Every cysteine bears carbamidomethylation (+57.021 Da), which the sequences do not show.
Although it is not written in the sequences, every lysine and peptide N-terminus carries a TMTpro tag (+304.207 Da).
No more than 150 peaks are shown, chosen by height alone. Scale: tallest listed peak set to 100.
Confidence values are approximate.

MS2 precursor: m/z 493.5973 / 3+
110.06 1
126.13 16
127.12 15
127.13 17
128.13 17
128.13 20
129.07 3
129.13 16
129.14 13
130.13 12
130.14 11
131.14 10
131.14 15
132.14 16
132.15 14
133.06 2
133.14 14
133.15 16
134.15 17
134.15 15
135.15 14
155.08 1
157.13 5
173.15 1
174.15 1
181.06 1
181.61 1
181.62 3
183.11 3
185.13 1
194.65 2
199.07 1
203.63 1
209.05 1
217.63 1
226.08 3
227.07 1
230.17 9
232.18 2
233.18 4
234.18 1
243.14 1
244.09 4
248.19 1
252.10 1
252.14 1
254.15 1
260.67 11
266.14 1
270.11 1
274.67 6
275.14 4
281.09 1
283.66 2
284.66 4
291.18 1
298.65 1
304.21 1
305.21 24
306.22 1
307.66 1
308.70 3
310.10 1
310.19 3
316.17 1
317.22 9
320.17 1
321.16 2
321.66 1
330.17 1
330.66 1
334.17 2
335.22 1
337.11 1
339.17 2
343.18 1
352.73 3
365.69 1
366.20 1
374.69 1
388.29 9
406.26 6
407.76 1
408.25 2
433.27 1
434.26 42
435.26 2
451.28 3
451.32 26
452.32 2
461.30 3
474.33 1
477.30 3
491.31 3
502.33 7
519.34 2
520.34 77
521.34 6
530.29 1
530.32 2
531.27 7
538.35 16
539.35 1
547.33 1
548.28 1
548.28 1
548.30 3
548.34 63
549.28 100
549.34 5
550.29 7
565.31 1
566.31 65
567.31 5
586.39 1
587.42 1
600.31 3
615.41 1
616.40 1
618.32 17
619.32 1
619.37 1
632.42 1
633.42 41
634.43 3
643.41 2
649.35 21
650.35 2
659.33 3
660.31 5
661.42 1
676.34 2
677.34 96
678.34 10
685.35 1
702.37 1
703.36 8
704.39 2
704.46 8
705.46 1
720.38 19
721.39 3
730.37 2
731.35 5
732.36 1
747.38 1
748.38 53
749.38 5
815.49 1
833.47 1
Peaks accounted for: 549.28 [b2]; 677.34 [b3]; 520.34 [y2-H3PO4]; 748.38 [b4]; 434.26 [b1]; 633.42 [y3-H3PO4]; 451.32 [y1]; 305.21 [whole tag]; 649.35 [a3]; 128.13 [tag reporter]; 720.38 [a4]; 128.13 [tag reporter]; 127.13 [tag reporter]; 134.15 [tag reporter]; 618.32 [y2]; 132.14 [tag reporter]; 129.13 [tag reporter]; 126.13 [tag reporter]; 133.15 [tag reporter]; 131.14 [tag reporter]; 134.15 [tag reporter]; 127.12 [tag reporter]; 135.15 [tag reporter]; 133.14 [tag reporter]; 132.15 [tag reporter]; 129.14 [tag reporter]; 130.13 [tag reporter]; 260.67 [y2-H3PO4++]; 130.14 [tag reporter]; 678.34 [b3 iso1]; 131.14 [tag reporter]; 317.22 [y3-H3PO4++]; 704.46 [y4-H3PO4]; 531.27 [b2-H2O]; 550.29 [b2 iso1]; 521.34 [y2-H3PO4 iso1]; 406.26 [a1]; 660.31 [b3-NH3]; 749.38 [b4 iso1]; 731.35 [b4-NH3]; 157.13 [AL-CO internal]; 244.09 [DQ internal]; 634.43 [y3-H3PO4 iso1]; 659.33 [b3-H2O]; 600.31 [y2-H2O]; 721.39 [a4 iso1]; 352.73 [y4-H3PO4++]; 435.26 [b1 iso1]; 452.32 [y1 iso1]; 650.35 [a3 iso1]; 730.37 [b4-H2O]; 619.32 [y2 iso1]; 185.13 [AL internal]; 366.20 [y3++]; 281.09 [LS[Phospho] internal]; 732.36 [b4-NH3 iso1]; 306.22 [whole tag iso1]; 705.46 [y4-H3PO4 iso1]
Assignment: EDQALS[Phospho]K - almost certain, 99%
Modifications: phosphorylation on S6 | Formula: C48[13C]14H106N11[15N]4O23P | Intensity explained: 74% | Bonds covered: 6 of 6 | Protein's organism: Homo sapiens | Observed mass: 1477.770 Da | Order not fixed by the main ion series: none

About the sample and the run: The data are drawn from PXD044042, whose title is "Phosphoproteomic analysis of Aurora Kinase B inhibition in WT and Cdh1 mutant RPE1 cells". This one is from Homo sapiens. Sample details: strain: RPE1; material: cells; tmt mix: wild type and Cdh1 mutant, barasertib and untreated. The proteins were cleaved with trypsin. Fragmentation was carried out by HCD, with Orbitrap Eclipse as the instrument.